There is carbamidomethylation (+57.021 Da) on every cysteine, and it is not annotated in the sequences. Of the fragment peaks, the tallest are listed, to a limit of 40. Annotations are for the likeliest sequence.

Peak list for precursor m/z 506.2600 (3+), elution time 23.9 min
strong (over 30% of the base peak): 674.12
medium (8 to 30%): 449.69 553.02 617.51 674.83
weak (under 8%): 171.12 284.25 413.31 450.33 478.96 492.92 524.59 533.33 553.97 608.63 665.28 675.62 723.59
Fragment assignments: {"171.12": "b2", "449.69": "y12^3", "492.92": "b9^2", "533.33": "y5", "553.02": "y10^2", "617.51": "y11^2", "674.12": "y12^2"}
Proposed sequence: AVLEGDHYVLN[Deamidated]GTK
Match probability: 85%
Other possibilities: anything else - 15%
Modifications: deamidation on N11 | Calculated mass: 1515.7569 Da | Matched intensity: 81% | Bond coverage: 4 of 13 | Organism: Eubacterium limosum | Order taken from the database: A1-V2, G5-V9, L10-K14

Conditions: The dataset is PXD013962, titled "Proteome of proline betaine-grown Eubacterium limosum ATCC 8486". organism=Eubacterium limosum. Enzyme used for proteolysis: trypsin. Spectrometer: Orbitrap Fusion. Fragment tolerance: 0.5 m/z.